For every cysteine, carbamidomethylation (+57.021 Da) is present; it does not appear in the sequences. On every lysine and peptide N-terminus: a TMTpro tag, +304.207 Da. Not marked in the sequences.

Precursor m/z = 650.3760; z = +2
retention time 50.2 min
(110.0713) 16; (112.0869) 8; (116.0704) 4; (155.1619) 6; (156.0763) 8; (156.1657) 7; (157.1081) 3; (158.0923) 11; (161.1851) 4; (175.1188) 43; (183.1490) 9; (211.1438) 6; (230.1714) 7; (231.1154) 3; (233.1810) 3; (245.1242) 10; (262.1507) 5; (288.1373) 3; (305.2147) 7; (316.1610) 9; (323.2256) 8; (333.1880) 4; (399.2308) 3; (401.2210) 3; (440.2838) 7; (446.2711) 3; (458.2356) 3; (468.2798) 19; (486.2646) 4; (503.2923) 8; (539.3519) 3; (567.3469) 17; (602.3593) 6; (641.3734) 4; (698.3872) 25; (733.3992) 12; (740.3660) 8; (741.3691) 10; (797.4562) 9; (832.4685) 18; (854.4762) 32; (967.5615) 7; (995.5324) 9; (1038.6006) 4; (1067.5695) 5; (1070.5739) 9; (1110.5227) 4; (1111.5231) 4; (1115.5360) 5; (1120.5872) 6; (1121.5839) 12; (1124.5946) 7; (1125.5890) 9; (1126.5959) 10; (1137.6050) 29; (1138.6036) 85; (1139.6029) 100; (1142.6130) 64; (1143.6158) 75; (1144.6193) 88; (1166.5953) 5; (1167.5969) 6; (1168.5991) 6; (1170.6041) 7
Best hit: YVMVGLASR
Posterior probability: 99%
Alternatives: none in contention
PTMs: only the fixed ones
Chemical formula: C52[13C]7H99N13[15N]2O15S
Bond coverage: 8 of 8
Protein: Activating molecule in BECN1-regulated autophagy protein 1 (AMBRA1, Q9C0C7)
Residues: 955-963
Organism: Homo sapiens
Measured neutral mass: 1298.737 Da
Fragment matches:
(110.0713) 16 [unknown]; (112.0869) 8 [imm. R-NH3]; (116.0704) 4 [unknown]; (155.1619) 6 [unknown]; (156.0763) 8 [unknown]; (156.1657) 7 [unknown]; (157.1081) 3 [y1-H2O]; (158.0923) 11 [y1-NH3]; (161.1851) 4 [unknown]; (175.1188) 43 [y1]; (183.1490) 9 [unknown]; (211.1438) 6 [unknown]; (230.1714) 7 [unknown]; (231.1154) 3 [unknown]; (233.1810) 3 [unknown]; (245.1242) 10 [y2-NH3]; (262.1507) 5 [y2]; (288.1373) 3 [MVG internal]; (305.2147) 7 [cleaved tag]; (316.1610) 9 [y3-NH3]; (323.2256) 8 [unknown]; (333.1880) 4 [y3]; (399.2308) 3 [unknown]; (401.2210) 3 [MVGL internal]; (440.2838) 7 [a1]; (446.2711) 3 [y4]; (458.2356) 3 [unknown]; (468.2798) 19 [b1]; (486.2646) 4 [y5-NH3]; (503.2923) 8 [y5]; (539.3519) 3 [a2]; (567.3469) 17 [b2]; (602.3593) 6 [y6]; (641.3734) 4 [parent-H2O²⁺]; (698.3872) 25 [b3]; (733.3992) 12 [y7]; (740.3660) 8 [unknown]; (741.3691) 10 [unknown]; (797.4562) 9 [b4]; (832.4685) 18 [y8]; (854.4762) 32 [b5]; (967.5615) 7 [b6]; (995.5324) 9 [unknown]; (1038.6006) 4 [b7]; (1067.5695) 5 [unknown]; (1070.5739) 9 [unknown]; (1110.5227) 4 [unknown]; (1111.5231) 4 [unknown]; (1115.5360) 5 [unknown]; (1120.5872) 6 [unknown]; (1121.5839) 12 [unknown]; (1124.5946) 7 [unknown]; (1125.5890) 9 [unknown]; (1126.5959) 10 [unknown]; (1137.6050) 29 [unknown]; (1138.6036) 85 [unknown]; (1139.6029) 100 [unknown]; (1142.6130) 64 [unknown]; (1143.6158) 75 [unknown]; (1144.6193) 88 [unknown]; (1166.5953) 5 [unknown]; (1167.5969) 6 [unknown]; (1168.5991) 6 [unknown]; (1170.6041) 7 [unknown]

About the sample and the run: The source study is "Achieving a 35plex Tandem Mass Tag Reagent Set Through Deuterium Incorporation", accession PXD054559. This sample is of Homo sapiens origin. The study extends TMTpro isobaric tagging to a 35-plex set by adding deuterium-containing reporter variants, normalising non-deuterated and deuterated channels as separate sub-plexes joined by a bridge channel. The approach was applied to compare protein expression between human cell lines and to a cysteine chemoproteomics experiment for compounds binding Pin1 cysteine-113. Sample details: material: cells. Peptides were produced with trypsin as the protease. Fragmented using HCD.